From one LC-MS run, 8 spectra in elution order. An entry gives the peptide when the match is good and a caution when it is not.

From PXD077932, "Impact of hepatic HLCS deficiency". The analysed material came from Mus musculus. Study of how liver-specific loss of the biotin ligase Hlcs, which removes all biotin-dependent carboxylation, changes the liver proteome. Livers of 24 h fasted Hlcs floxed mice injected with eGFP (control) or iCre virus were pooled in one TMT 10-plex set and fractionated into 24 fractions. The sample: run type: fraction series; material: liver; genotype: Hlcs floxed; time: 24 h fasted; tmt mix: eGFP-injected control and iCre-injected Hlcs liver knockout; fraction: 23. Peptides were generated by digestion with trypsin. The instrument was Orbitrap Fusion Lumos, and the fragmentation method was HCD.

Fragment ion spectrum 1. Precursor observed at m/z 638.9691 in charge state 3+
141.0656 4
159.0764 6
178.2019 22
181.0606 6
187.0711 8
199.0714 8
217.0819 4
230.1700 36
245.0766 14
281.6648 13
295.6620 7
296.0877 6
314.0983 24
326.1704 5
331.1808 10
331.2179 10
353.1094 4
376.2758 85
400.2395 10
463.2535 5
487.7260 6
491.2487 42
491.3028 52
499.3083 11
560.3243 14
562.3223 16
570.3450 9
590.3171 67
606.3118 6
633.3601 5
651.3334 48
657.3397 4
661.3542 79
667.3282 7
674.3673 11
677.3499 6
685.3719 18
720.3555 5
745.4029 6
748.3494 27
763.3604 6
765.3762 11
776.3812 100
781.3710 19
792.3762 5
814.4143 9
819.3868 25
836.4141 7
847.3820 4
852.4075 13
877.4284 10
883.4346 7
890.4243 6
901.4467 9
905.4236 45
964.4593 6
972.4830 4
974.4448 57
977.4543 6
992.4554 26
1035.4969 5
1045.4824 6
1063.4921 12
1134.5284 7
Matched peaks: no ion series assigned
Top candidate: none found

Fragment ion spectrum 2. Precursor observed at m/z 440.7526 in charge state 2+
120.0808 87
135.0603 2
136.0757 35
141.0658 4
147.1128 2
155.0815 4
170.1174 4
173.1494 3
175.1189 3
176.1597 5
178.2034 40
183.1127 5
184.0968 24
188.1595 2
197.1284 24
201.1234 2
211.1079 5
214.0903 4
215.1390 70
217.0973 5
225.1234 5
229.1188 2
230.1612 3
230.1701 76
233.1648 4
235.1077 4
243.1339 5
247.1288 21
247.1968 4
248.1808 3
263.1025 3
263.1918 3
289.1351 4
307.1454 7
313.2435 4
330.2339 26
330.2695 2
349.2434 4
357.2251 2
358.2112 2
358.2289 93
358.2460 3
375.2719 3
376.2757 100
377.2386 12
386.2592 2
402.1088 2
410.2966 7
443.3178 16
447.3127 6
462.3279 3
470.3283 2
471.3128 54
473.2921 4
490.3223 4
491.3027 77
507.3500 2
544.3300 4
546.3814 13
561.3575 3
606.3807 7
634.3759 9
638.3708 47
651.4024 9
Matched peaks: no ion series assigned
Top candidate: no peptide assigned

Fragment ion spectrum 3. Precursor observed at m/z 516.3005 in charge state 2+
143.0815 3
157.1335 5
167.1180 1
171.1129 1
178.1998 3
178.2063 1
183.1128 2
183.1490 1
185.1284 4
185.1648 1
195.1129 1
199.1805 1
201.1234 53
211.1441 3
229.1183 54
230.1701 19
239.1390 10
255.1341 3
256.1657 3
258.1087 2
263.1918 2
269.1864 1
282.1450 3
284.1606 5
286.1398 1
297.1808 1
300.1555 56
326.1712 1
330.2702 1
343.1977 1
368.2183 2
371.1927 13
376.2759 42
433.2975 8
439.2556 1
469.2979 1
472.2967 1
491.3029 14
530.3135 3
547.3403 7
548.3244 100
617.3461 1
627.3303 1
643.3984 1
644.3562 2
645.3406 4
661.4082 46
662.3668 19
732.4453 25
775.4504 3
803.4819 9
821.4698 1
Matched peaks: 376.28 y1 +K(+229.16), 661.41 y4 +PST, 775.45 y5 +N, 371.19 b3 +(+42.01)-TLN, 643.40 y4-H2O, 239.14 b2-H2O, 343.20 a3, 286.14 int PST, 230.17 cleaved tag
Top candidate: (+42.01)-TLNPSTK(+229.16) [possible, 40%]; alternatively something unlisted [possible, 60%]

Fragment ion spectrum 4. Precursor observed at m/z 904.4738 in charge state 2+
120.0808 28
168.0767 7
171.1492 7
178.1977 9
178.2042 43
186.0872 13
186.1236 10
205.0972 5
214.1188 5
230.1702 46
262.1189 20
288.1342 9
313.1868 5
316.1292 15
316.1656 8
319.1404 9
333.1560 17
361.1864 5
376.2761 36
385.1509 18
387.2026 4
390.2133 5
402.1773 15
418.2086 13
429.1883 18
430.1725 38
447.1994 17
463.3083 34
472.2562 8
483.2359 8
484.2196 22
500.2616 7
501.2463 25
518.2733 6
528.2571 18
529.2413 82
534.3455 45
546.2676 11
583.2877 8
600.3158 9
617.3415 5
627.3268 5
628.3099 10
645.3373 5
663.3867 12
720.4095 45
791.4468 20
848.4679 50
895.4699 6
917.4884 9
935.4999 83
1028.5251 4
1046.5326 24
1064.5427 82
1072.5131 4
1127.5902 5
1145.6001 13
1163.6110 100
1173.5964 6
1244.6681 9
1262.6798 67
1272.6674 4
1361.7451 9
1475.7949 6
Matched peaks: no ion series assigned
Top candidate: no peptide assigned

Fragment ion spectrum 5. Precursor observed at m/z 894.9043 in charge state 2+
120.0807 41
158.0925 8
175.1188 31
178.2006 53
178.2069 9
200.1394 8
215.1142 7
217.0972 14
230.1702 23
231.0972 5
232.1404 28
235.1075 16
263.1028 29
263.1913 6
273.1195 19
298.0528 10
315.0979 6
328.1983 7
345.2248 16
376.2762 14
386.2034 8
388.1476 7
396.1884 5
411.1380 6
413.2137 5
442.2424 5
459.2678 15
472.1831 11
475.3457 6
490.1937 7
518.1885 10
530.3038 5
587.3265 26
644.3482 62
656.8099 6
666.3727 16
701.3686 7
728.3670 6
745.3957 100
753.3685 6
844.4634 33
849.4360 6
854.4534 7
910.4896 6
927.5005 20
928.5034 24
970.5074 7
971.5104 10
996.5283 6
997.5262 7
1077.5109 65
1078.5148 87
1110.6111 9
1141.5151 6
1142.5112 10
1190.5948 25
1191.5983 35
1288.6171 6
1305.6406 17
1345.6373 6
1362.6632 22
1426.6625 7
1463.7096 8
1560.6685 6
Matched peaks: no ion series assigned
Top candidate: unidentified

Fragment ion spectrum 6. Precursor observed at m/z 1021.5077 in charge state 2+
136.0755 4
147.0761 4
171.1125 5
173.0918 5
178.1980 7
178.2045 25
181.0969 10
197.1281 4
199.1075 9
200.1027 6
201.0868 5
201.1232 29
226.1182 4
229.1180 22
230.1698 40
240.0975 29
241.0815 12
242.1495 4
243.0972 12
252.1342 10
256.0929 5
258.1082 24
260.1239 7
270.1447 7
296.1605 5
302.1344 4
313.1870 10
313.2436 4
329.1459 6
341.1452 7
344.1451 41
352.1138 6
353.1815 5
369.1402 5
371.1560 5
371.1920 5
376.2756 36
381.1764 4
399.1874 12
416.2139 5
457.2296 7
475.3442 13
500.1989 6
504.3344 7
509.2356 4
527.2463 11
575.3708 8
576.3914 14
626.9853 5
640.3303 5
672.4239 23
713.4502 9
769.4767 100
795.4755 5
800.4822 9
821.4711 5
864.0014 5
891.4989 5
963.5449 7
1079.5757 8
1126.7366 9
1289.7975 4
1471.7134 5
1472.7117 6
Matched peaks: no ion series assigned
Top candidate: unassigned

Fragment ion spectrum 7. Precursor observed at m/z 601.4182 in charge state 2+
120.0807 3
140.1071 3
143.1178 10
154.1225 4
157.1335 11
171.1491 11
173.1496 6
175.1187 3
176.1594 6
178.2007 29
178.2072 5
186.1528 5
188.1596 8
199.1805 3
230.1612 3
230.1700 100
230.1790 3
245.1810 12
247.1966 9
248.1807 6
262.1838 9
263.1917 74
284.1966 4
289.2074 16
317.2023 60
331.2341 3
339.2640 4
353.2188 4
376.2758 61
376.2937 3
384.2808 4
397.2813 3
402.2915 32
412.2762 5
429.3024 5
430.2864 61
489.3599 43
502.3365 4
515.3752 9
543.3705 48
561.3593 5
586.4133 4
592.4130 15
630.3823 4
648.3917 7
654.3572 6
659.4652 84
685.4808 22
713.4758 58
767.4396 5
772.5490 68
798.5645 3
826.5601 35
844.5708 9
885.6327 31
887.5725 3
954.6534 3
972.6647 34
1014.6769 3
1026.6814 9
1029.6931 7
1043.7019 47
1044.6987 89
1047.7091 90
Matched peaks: 376.28 y1 +K(+229.16), 489.36 y2 +L, 659.47 y4 +GL, 772.55 y5 +L, 885.63 y6 +I, 317.20 b1 +(+229.16)-S, 430.29 b2 +I, 543.37 b3 +L, 713.48 b5 +GL, 826.56 b6 +L, 412.28 b2-H2O, 289.21 a1, 402.29 a2, 515.38 a3, 685.48 a5, 798.56 a6, 592.41 precursor-H2O++, 284.20 int ILG, 397.28 int ILGL, 230.17 cleaved tag
Top candidate: (+229.16)-SILGLLK(+229.16) [possible, 45%]; alternatively something unlisted [possible, 55%]

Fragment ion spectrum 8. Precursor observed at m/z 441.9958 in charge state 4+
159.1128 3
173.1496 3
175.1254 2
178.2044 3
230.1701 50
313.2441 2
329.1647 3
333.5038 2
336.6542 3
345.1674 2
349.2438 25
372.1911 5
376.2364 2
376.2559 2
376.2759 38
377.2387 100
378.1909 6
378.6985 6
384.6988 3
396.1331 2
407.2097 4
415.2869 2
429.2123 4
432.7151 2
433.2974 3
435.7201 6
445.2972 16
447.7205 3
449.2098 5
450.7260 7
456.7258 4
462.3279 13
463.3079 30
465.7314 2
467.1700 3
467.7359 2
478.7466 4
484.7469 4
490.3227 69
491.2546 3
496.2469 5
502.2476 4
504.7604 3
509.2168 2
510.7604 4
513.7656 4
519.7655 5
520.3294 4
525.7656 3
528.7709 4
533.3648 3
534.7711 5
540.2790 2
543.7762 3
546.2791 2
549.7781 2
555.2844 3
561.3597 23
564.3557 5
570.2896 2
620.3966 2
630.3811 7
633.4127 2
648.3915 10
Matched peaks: no ion series assigned
Top candidate: no reliable match